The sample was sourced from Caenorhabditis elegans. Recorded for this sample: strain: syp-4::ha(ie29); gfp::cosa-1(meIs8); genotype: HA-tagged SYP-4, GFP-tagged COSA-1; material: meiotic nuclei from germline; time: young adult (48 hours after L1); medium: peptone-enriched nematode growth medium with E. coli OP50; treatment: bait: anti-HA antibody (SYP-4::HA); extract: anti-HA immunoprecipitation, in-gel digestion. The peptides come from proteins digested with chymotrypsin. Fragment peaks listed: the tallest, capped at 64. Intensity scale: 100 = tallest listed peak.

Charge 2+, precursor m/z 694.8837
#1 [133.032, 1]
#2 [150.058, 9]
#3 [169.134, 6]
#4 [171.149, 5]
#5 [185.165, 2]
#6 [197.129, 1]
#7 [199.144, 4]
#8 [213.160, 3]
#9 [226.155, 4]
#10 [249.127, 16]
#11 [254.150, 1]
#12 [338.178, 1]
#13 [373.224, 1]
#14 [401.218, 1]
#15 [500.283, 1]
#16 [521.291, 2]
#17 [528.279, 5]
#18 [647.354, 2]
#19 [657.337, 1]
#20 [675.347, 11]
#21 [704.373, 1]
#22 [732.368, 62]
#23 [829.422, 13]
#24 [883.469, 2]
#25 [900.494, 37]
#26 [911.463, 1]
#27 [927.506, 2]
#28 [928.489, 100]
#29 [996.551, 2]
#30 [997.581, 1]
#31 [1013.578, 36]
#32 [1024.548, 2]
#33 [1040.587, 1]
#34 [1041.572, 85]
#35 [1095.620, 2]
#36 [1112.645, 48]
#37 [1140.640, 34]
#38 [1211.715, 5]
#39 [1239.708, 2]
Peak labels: 150.058 y1, 169.134 internal PV-CO, 171.149 internal VV-CO, 185.165 internal VL-CO, 197.129 internal PV, 199.144 internal VV, 213.160 internal VL, 249.127 y2, 254.150 internal GPV, 401.218 internal FGPV, 500.283 a4, 521.291 b9++, 528.279 b4, 647.354 a5, 657.337 b5-H2O, 675.347 b5, 704.373 a6, 732.368 b6, 829.422 b7, 900.494 a8, 911.463 b8-NH3, 928.489 b8, 1013.578 a9, 1024.548 b9-NH3, 1041.572 b9, 1112.645 a10, 1140.640 b10, 1211.715 a11, 1239.708 b11
Matches:
* REEIFGPVLVVM (prob. 0.99)
Molecular formula: C64H105N15O17S; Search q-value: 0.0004; Observed mass: 1387.753 Da